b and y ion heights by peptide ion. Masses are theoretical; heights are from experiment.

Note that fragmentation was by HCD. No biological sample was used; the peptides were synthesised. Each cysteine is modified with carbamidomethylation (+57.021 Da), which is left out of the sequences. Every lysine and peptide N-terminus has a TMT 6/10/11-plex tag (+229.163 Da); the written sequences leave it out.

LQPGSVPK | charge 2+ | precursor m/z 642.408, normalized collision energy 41
343.254;46 <b1>, 376.276;10 <y1>, 471.313;47 <b2>, 473.328;100 <y2>
572.397;5 <y3>, 625.387;3 <b4>, 659.429;3 <y4>, 712.419;17 <b5>
716.450;6 <y5>, 811.488;13 <b6>, 813.503;33 <y6>, 941.562;2 <y7>

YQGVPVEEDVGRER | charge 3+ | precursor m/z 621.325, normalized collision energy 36
175.119;22 <y1>, 259.146;3 <y4++>, 304.162;5 <y2>, 308.680;100 <y5++>
366.193;14 <y6++>, 393.234;10 <b1>, 430.715;19 <y7++>, 460.263;6 <y3>
495.236;5 <y8++>, 517.284;5 <y4>, 521.292;12 <b2>, 578.314;63 <b3>
593.297;45 <y10++>, 616.353;17 <y5>, 642.831;2 <y11++>, 671.341;8 <y12++>
677.382;83 <b4>, 731.379;6 <y6>, 735.371;9 <y13++>, 779.907;6 <b12++>
844.428;18 <b13++>, 860.422;7 <y7>, 873.503;8 <b6>, 989.465;6 <y8>
1002.546;7 <b7>, 1088.533;3 <y9>, 1131.588;3 <b8>, 1185.586;15 <y10>
1246.615;15 <b9>, 1341.676;1 <y12>

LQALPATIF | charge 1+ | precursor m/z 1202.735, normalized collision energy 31
343.254;13 <b1>, 471.313;28 <b2>, 542.350;75 <b3>, 548.308;5 <y5>
655.434;100 <b4>, 752.487;3 <b5>, 823.524;10 <b6>, 924.572;17 <b7>
1037.656;8 <b8>

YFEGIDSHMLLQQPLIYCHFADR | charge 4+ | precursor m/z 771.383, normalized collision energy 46
175.119;61 <y1>, 181.095;6 <y3++>, 290.146;6 <y2>, 323.159;8 <y5++>
361.183;13 <y3>, 393.234;28 <b1>, 508.251;29 <y4>, 540.302;23 <b2>
589.788;100 <b8++>, 645.310;24 <y5>, 646.316;17 <y10++>, 655.308;69 <b9++>
669.345;32 <b3>, 711.850;46 <b10++>, 726.366;46 <b4>, 768.392;7 <b11++>
805.341;15 <y6>, 832.421;7 <b12++>, 839.450;18 <b5>, 954.477;76 <b6>
968.404;33 <y7>, 1041.509;82 <b7>, 1081.488;14 <y8>, 1178.568;6 <b8>
1291.625;9 <y10>

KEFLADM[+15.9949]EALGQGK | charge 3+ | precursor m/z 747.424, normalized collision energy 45
217.152;1 <y2++>, 294.218;5 <b1++>, 358.739;42 <b2++>, 376.276;15 <y1>
432.273;34 <b3++>, 433.297;40 <y2>, 488.815;24 <b4++>, 524.334;15 <b5++>
561.356;12 <y3>, 581.847;100 <b6++>, 587.428;9 <b1>, 618.377;40 <y4>
655.365;4 <b7++>, 716.471;10 <b2>, 719.886;2 <b8++>, 731.461;12 <y5>
802.498;7 <y6>, 863.539;9 <b3>, 931.541;2 <y7>, 976.623;5 <b4>
1047.660;3 <b5>, 1162.687;9 <b6>

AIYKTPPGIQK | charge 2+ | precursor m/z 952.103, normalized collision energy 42
301.207;69 <b1>, 376.276;36 <y1>, 386.250;3 <y5++>, 414.291;55 <b2>
434.776;2 <y6++>, 504.334;36 <y2>, 518.334;8 <b5++>, 577.355;31 <b3>
617.418;8 <y3>, 643.897;3 <b8++>, 674.440;12 <y4>, 745.461;3 <y9++>
771.493;43 <y5>, 868.545;100 <y6>, 934.613;45 <b4>, 969.593;10 <y7>
1035.660;19 <b5>

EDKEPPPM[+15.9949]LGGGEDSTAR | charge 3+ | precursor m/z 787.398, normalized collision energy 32
175.119;15 <y1>, 246.156;2 <y2>, 347.204;3 <y3>, 359.213;5 <b1>
416.252;11 <b3++>, 434.236;35 <y4>, 474.240;26 <b2>, 480.774;100 <b4++>
529.300;89 <b5++>, 549.263;8 <y5>, 577.827;31 <b6++>, 603.775;5 <y12++>
626.353;6 <b7++>, 652.301;13 <y13++>, 699.871;20 <b8++>, 700.827;24 <y14++>
735.327;4 <y7>, 756.413;16 <b9++>, 784.923;4 <b10++>, 792.348;11 <y8>
813.434;2 <b11++>, 831.498;7 <b3>, 841.945;2 <b12++>, 849.370;33 <y9>
906.466;1 <b13++>, 943.978;5 <y16++>, 960.540;50 <b4>, 962.454;17 <y10>
963.980;6 <b14++>, 1001.491;2 <y17++>, 1057.593;7 <b5>, 1093.538;5 <b17++>
1109.489;3 <y11>, 1206.542;16 <y12>, 1303.595;8 <y13>, 1400.647;12 <y14>

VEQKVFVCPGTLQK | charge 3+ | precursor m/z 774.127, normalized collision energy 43
329.239;55 <b1>, 376.276;100 <y1>, 436.774;3 <y6++>, 458.281;77 <b2>
472.302;99 <b4++>, 504.334;76 <y2>, 521.837;90 <b5++>, 586.340;40 <b3>
595.371;91 <b6++>, 617.418;38 <y3>, 644.905;29 <b7++>, 718.466;14 <y4>
724.920;16 <b8++>, 775.488;22 <y5>, 801.958;7 <b10++>, 872.540;51 <y6>
943.598;28 <b4>, 1042.666;14 <b5>, 1189.734;13 <b6>, 1278.708;3 <y9>
1288.803;5 <b7>

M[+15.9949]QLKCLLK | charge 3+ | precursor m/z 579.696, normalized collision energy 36
376.276;100 <y1>, 377.206;17 <b1>, 488.307;16 <b4++>, 489.360;61 <y2>
505.264;8 <b2>, 560.370;47 <y5++>, 568.322;14 <b5++>, 602.444;33 <y3>
616.912;43 <y6++>, 618.348;5 <b3>, 624.864;15 <b6++>, 680.941;87 <y7++>
762.474;45 <y4>, 1119.732;4 <y5>

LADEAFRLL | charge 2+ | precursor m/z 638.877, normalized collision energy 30
245.186;6 <y2>, 343.254;32 <b1>, 414.291;12 <b2>, 516.787;56 <b7++>
529.318;100 <b3>, 573.329;33 <b8++>, 619.393;19 <y5>, 658.361;31 <b4>
729.398;32 <b5>, 748.435;73 <y6>, 863.462;15 <y7>, 934.499;28 <y8>

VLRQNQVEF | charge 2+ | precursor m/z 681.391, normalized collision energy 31
166.086;6 <y1>, 295.129;3 <y2>, 329.239;8 <b1>, 363.745;2 <b4++>
420.766;11 <b5++>, 442.323;6 <b2>, 484.796;39 <b6++>, 534.330;39 <b7++>
598.424;3 <b3>, 598.851;100 <b8++>, 726.482;2 <b4>, 840.525;5 <b5>
920.458;5 <y7>, 968.584;12 <b6>, 1033.542;17 <y8>, 1067.652;10 <b7>
1196.695;4 <b8>

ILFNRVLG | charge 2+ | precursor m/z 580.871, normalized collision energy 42
189.123;19 <y2>, 343.254;81 <b1>, 437.279;63 <b5++>, 444.293;14 <y4>
456.338;100 <b2>, 486.813;13 <b6++>, 543.355;11 <b7++>, 558.336;11 <y5>
603.407;62 <b3>, 705.404;23 <y6>, 717.450;30 <b4>, 818.488;56 <y7>

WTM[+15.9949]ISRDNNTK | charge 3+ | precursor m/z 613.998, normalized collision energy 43
376.276;100 <y1>, 416.250;65 <b1>, 477.323;58 <y2>, 488.772;28 <y6++>
517.297;59 <b2>, 532.288;15 <y7++>, 588.830;21 <y8++>, 591.366;24 <y3>
664.333;14 <b3>, 705.409;32 <y4>, 777.417;3 <b4>, 820.436;24 <y5>
1063.569;3 <y7>, 1464.710;8 <b10>

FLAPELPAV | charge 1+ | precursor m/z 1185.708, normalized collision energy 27
286.176;12 <y3>, 377.239;9 <b1>, 399.260;3 <y4>, 490.323;23 <b2>
561.360;93 <b3>, 625.356;16 <y6>, 658.413;2 <b4>, 696.393;5 <y7>
787.455;39 <b5>, 809.477;1 <y8>, 900.539;100 <b6>, 997.592;2 <b7>
1068.629;7 <b8>